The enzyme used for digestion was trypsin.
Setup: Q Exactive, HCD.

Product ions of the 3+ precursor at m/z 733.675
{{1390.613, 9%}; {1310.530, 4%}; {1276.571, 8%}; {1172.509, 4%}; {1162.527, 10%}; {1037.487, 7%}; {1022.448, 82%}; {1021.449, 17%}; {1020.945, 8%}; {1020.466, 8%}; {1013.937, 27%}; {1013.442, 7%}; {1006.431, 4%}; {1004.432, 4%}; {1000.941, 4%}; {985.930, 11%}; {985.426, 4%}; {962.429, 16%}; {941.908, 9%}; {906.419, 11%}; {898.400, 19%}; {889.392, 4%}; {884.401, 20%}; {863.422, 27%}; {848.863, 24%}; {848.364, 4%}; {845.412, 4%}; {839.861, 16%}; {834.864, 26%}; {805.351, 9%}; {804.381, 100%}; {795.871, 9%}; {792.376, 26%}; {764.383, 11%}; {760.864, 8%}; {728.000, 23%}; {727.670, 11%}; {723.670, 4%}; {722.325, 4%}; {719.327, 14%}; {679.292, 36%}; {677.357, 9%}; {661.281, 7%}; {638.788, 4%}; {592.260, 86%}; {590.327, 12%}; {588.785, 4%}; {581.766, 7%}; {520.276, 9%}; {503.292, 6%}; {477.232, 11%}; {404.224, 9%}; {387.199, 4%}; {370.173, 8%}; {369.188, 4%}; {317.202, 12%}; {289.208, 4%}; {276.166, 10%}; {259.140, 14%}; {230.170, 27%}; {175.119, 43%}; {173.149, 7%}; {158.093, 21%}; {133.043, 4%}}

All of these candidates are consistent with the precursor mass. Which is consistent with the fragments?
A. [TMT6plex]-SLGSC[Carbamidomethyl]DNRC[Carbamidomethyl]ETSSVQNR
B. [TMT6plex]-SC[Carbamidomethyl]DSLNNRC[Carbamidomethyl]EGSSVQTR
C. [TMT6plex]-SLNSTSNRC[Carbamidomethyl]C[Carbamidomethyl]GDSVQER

B, peptide [TMT6plex]-SC[Carbamidomethyl]DSLNNRC[Carbamidomethyl]EGSSVQTR. Totals of matched b and y ions: 3 for A, 22 for B and 5 for C.

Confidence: 99%
Ion assignments: immonium C(cam) = 133.043, y(1)-NH3 = 158.093, y(1) = 175.119, cleaved tag = 230.170, y(2)-NH3 = 259.140, y(2) = 276.166, a(1) = 289.208, b(1) = 317.202, y(3)-NH3 = 387.199, y(3) = 404.224, b(2) = 477.232, y(4) = 503.292, y(10)-NH3++ = 581.766, b(8)++ = 588.785, y(5) = 590.327, b(3) = 592.260, y(11)-NH3++ = 638.788, b(4)-H2O = 661.281, y(6) = 677.357, b(4) = 679.292, precursor-H2O+++ = 727.670, precursor-NH3+++ = 728.000, y(13)++ = 760.864, a(5) = 764.383, b(5) = 792.376, y(14)-NH3++ = 795.871, y(14)++ = 804.381, b(12)++ = 805.351, b(13)-H2O++ = 839.861, y(8)-H2O = 845.412, b(13)++ = 848.863, y(8) = 863.422, b(6)-NH3 = 889.392, b(14)++ = 898.400, b(6) = 906.419, y(16)++ = 941.908, b(15)++ = 962.429, b(16)-NH3++ = 1004.432, y(9)-NH3 = 1006.431, b(7) = 1020.466, y(10)-NH3 = 1162.527, y(11)-NH3 = 1276.571, y(12)-NH3 = 1390.613